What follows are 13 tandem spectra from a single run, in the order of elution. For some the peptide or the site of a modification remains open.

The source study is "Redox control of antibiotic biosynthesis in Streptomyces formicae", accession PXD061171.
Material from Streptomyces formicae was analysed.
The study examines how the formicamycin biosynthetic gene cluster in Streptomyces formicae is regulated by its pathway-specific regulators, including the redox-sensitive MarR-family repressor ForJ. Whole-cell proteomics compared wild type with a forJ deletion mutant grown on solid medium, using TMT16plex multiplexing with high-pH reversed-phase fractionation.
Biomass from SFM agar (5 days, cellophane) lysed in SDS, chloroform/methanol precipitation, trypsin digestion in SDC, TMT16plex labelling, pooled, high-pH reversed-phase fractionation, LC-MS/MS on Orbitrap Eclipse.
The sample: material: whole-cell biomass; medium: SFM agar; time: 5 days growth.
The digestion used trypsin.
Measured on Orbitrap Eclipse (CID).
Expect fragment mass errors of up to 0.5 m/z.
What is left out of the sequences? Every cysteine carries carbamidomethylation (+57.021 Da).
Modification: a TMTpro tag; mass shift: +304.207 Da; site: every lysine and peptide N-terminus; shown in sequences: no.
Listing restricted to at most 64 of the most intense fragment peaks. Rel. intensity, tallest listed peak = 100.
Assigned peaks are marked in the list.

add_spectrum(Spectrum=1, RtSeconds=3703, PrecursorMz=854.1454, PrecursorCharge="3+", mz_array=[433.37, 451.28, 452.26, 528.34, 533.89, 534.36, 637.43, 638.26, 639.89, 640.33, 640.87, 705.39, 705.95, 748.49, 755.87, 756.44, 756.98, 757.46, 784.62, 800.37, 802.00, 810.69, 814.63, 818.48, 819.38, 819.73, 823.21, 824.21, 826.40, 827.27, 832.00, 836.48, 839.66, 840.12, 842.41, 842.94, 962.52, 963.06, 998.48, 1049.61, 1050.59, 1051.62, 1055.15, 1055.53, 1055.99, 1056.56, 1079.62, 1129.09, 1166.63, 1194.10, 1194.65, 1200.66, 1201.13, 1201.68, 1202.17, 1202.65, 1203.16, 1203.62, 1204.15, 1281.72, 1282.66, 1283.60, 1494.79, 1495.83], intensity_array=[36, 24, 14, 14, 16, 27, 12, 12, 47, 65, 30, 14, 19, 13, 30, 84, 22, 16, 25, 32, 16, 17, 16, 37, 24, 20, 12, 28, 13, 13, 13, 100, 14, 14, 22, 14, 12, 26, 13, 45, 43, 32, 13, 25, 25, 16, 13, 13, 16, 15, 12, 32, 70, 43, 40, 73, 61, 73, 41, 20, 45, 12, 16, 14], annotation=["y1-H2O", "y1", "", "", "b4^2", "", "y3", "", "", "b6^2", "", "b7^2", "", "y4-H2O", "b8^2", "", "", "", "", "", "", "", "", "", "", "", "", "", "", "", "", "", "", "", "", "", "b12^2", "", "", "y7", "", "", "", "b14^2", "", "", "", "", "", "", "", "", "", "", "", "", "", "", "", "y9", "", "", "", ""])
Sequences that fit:
* VETKPDMTPVSEADK as its M+1 isotope (98%)

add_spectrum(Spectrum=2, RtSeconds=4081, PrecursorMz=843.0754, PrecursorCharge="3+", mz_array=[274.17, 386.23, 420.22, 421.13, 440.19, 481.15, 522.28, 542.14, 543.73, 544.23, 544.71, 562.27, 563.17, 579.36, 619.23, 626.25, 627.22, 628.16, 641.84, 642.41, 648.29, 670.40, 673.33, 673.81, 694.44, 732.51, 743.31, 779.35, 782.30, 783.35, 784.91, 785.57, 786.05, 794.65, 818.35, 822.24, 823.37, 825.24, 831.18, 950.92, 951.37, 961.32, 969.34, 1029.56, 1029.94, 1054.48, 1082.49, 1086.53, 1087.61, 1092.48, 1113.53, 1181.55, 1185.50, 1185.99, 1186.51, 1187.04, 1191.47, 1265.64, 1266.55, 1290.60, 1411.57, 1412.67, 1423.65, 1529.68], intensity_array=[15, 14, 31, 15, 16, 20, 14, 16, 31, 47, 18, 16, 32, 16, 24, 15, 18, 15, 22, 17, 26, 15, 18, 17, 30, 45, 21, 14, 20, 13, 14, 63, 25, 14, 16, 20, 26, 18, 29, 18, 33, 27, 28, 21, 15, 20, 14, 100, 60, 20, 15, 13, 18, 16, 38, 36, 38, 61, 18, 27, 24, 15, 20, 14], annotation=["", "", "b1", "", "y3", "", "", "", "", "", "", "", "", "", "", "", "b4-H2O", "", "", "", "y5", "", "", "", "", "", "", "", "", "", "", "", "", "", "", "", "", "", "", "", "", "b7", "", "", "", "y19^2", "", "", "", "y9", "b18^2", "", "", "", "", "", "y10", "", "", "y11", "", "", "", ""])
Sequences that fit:
* DAGPCGVYLVVDDVDAHHQR (45%)

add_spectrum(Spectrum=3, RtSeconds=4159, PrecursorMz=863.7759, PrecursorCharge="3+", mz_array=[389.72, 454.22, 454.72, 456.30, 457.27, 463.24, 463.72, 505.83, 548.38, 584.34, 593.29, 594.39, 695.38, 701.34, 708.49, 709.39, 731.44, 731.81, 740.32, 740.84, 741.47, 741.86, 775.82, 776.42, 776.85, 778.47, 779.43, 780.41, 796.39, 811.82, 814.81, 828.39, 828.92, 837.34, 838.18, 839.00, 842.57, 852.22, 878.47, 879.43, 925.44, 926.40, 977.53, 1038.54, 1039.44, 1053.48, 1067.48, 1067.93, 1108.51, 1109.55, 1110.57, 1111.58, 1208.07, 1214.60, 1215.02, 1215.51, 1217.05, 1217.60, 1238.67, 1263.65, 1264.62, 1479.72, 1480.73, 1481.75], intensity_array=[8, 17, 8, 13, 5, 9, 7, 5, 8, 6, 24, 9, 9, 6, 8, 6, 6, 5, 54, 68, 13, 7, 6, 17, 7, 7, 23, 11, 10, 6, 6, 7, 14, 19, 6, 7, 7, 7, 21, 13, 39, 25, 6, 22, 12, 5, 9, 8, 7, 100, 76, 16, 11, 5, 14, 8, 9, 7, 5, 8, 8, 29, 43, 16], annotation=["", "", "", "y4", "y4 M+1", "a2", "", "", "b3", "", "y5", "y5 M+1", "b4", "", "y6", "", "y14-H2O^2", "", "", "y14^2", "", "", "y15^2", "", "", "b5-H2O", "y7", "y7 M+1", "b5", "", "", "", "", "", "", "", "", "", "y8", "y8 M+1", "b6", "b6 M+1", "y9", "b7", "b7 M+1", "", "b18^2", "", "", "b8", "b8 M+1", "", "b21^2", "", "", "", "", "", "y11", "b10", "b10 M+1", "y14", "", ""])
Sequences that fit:
* DAGFTEIAPGSCTVVADHPALR as its M+1 isotope (99%)

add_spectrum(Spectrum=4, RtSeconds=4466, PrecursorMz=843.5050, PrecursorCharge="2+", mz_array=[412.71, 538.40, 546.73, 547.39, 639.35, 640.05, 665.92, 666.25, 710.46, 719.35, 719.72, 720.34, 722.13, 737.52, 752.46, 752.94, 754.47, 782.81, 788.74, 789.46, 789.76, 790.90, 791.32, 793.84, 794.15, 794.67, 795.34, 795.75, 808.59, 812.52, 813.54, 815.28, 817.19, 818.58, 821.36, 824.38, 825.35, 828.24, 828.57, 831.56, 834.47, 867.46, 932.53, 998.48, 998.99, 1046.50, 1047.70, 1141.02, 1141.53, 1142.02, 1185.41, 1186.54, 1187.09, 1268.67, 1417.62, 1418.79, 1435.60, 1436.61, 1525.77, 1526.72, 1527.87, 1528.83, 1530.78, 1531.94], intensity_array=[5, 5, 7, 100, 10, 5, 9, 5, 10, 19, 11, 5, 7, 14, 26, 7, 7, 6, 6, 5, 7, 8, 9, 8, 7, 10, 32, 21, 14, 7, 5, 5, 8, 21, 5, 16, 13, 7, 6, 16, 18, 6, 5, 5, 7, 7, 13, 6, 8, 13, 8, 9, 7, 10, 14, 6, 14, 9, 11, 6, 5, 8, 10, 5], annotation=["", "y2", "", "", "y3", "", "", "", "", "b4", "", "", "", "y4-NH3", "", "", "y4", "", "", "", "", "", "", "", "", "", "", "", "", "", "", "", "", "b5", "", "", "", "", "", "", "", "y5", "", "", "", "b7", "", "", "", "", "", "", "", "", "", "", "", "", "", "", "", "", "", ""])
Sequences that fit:
* LATEVLDTSK as its M+1 isotope (75%)

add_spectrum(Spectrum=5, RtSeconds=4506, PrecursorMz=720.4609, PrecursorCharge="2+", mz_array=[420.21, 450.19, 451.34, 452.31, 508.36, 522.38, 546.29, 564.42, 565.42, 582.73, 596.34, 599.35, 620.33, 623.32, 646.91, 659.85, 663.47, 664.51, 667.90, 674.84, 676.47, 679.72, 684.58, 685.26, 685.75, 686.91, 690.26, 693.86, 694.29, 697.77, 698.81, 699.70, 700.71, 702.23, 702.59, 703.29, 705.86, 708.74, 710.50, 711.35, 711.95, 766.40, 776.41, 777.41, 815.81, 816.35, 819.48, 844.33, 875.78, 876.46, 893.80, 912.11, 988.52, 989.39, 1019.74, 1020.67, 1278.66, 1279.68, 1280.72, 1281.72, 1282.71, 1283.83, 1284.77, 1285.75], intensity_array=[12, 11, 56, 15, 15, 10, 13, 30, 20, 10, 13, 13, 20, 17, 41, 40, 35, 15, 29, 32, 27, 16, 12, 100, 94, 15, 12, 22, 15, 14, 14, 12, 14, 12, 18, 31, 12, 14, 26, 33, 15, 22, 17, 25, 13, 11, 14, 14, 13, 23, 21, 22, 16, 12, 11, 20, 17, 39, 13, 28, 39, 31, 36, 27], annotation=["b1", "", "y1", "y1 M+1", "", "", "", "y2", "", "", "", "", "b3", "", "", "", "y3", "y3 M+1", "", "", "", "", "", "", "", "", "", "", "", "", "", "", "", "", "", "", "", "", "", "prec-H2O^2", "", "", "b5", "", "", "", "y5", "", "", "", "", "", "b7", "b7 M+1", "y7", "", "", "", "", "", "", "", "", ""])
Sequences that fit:
* DSLGVVLK as its M+1 isotope (95%)

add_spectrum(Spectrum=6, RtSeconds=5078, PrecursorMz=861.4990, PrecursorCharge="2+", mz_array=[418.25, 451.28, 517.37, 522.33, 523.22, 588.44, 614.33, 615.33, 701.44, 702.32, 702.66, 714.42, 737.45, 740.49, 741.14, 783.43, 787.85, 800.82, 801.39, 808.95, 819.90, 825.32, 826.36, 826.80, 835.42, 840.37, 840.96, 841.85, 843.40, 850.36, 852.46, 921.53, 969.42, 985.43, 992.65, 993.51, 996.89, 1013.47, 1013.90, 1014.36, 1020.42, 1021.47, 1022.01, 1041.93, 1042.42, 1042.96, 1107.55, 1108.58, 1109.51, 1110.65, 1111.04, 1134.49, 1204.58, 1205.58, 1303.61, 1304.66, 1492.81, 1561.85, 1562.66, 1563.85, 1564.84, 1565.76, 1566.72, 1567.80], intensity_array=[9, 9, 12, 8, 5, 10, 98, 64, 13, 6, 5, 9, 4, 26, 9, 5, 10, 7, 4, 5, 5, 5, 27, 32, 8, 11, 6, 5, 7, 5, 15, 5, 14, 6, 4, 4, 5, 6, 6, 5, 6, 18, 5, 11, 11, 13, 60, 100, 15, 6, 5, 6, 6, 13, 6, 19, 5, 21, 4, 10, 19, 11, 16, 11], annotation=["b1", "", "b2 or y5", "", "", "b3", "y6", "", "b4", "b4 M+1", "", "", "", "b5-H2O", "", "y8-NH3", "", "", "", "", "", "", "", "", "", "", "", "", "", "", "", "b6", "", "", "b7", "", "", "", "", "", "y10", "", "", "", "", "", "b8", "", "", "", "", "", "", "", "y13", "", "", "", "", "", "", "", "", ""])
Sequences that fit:
* LVALGYADPSAALR as its M+1 isotope (99%)

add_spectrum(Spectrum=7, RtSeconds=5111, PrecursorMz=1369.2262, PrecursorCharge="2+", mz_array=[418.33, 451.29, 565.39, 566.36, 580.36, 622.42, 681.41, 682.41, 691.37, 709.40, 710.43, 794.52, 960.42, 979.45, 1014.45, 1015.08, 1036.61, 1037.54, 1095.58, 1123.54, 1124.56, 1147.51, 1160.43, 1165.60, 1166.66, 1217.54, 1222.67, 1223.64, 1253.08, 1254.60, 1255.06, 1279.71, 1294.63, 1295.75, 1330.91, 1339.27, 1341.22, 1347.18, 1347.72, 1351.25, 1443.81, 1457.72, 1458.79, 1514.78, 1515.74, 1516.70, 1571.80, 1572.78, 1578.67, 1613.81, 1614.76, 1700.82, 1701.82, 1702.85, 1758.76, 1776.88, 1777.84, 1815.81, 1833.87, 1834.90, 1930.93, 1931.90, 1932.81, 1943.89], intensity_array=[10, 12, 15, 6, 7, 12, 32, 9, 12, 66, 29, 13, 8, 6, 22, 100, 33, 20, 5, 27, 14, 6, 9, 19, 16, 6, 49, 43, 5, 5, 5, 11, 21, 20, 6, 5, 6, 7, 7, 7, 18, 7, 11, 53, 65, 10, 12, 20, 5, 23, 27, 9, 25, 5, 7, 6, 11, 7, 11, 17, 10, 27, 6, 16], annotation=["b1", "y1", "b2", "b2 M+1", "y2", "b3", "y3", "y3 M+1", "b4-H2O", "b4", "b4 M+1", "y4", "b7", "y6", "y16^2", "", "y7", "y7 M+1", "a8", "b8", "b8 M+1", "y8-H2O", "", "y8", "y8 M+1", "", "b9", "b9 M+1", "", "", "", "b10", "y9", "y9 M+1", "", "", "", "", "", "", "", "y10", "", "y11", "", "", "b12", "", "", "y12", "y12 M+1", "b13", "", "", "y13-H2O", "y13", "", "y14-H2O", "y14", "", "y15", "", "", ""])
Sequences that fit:
* LFGSPPGYVGYEEGGQLTEK as its M+1 isotope (99%)

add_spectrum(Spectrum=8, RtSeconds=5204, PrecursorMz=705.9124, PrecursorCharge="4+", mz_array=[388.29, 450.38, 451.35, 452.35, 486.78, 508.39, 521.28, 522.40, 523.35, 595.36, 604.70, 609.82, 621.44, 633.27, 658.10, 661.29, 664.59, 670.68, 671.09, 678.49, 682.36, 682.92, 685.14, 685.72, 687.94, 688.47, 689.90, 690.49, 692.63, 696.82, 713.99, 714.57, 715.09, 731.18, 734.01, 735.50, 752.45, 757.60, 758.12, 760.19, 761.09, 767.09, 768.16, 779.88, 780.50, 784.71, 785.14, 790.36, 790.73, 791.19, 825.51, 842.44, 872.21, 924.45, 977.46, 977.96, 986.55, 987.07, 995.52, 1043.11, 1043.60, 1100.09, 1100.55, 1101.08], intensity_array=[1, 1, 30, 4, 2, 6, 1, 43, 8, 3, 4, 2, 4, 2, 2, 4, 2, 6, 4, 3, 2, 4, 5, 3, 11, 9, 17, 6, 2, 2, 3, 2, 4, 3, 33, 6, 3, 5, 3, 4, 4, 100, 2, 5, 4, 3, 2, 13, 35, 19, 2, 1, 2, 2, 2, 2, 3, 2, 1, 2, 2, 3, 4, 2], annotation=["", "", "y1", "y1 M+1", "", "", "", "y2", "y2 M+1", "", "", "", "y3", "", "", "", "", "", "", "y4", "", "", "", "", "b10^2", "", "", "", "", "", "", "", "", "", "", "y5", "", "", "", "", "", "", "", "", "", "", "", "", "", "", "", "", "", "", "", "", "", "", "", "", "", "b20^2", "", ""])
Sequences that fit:
* LSLDPAAFVRPSPSAGTLGGVAK as its M+1 isotope (99%)

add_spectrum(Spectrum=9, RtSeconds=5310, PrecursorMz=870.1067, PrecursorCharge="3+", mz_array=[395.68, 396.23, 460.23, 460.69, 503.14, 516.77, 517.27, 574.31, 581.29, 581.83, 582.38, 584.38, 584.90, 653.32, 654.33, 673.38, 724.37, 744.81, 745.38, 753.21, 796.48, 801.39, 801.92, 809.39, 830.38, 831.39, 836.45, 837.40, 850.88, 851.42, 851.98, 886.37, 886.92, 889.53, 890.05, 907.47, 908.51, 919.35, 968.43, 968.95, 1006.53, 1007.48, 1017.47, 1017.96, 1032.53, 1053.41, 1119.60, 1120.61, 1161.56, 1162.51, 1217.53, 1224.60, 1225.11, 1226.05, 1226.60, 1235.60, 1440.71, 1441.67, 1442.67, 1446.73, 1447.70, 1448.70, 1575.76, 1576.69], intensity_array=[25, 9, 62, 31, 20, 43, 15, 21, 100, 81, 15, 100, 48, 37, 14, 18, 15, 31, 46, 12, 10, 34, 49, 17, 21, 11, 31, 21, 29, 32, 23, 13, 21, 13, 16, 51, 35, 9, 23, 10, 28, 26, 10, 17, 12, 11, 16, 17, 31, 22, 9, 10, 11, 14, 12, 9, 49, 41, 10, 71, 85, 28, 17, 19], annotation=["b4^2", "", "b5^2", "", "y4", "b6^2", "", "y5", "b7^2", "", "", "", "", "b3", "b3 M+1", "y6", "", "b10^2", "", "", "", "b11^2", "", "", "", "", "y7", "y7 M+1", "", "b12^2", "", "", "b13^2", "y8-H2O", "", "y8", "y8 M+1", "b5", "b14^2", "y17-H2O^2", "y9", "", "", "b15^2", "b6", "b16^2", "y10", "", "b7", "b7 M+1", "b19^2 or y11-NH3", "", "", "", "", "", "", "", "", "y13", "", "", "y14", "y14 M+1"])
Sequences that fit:
* NYAHEIEPDDLVAYVAQEAR as its M+1 isotope (99%)

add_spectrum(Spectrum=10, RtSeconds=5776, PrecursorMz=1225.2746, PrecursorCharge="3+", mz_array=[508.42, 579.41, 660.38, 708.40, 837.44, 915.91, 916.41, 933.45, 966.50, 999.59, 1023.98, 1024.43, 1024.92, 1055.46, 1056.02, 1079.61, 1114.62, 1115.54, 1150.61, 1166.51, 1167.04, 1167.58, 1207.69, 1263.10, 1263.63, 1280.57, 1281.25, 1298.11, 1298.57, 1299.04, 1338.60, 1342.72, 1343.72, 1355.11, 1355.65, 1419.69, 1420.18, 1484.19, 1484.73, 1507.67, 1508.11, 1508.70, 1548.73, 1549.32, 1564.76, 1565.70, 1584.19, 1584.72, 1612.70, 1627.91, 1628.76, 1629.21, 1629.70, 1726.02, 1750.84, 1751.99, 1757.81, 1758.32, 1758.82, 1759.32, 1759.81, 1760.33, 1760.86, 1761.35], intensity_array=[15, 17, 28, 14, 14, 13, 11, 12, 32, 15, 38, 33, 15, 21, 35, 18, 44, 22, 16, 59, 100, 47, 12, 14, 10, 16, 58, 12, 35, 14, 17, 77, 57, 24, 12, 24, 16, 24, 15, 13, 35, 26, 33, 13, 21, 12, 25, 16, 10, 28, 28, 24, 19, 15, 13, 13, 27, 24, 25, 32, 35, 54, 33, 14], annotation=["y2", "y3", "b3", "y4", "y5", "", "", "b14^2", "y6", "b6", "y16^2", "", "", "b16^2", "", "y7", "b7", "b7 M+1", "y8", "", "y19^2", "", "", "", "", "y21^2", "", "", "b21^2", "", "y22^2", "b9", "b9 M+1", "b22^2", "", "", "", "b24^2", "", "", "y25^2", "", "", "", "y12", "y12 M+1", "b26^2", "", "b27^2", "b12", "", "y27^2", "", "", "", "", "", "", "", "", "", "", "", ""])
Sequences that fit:
* LNQPLEDLDGLDTDEDLTEAALEEEAGK with a sodium ion in place of a proton (+21.982 Da) (unlocalised) (90%)

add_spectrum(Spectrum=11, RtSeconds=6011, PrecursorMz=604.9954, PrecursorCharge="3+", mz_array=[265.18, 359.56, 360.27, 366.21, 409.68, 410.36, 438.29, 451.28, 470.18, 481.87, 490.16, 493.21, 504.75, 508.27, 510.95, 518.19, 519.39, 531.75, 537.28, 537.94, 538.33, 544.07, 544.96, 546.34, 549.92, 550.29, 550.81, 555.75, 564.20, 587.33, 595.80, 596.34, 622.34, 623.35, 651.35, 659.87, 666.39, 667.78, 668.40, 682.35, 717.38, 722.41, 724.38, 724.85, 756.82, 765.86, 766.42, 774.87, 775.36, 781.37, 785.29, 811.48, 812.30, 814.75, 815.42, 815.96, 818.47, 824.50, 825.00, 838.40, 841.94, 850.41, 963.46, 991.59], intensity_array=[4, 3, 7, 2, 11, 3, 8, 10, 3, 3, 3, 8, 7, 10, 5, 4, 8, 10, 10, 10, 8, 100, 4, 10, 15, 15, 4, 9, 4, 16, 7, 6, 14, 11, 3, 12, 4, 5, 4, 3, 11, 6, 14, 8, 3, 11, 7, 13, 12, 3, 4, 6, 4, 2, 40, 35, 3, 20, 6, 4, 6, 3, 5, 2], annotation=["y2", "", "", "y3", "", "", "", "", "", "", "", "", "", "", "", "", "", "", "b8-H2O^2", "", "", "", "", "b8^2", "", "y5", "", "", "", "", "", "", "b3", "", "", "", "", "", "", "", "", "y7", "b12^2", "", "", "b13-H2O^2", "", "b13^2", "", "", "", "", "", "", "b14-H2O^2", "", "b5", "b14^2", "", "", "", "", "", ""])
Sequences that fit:
* VAFPVGSEGDAITVF (90%)

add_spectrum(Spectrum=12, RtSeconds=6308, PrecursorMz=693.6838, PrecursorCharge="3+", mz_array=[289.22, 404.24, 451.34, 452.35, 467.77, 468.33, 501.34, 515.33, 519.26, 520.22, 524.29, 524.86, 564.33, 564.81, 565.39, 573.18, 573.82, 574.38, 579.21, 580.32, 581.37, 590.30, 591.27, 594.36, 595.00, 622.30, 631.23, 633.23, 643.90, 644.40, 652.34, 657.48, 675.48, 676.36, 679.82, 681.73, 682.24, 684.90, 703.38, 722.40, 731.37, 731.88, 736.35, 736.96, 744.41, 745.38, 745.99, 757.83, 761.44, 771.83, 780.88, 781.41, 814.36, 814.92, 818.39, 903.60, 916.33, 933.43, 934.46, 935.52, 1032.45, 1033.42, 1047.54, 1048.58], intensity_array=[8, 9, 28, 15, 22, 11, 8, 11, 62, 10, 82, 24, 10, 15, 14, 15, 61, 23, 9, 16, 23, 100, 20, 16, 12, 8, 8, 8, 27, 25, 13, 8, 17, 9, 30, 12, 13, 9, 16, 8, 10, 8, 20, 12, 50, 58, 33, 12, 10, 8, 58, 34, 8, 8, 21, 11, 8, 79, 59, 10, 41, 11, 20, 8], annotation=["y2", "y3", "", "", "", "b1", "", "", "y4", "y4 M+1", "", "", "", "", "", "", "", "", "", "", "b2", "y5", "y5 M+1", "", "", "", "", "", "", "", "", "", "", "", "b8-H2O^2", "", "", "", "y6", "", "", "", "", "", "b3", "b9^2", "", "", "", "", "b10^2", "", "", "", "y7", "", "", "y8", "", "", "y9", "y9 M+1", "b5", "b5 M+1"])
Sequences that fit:
* YLYW[Trp->Kynurenin]LVDDIADDNR (90%)

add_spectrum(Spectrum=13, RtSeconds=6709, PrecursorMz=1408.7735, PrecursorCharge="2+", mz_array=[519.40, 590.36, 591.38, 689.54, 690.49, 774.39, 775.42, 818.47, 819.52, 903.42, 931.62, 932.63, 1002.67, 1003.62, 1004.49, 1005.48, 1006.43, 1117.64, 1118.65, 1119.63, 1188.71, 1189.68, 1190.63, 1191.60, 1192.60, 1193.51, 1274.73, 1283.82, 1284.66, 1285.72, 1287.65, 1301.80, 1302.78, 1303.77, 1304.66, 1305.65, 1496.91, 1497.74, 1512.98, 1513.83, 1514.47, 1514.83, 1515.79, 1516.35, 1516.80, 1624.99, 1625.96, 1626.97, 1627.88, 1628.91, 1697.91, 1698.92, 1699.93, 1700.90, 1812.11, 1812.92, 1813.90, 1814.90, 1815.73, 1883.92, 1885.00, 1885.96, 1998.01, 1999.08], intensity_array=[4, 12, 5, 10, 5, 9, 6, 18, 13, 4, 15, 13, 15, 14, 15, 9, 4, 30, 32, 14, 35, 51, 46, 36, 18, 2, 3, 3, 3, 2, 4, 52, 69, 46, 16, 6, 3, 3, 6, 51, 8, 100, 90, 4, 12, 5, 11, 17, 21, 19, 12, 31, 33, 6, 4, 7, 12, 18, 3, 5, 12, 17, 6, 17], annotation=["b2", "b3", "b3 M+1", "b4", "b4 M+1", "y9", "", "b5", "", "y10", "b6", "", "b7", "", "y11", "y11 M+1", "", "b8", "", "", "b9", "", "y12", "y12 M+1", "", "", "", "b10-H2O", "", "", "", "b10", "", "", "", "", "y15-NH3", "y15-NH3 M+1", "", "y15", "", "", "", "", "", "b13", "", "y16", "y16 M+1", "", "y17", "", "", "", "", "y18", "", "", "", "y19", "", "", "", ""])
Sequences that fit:
* TLAVELADALPLIWTEGQSAGAAGR as its M+2 isotope (99%)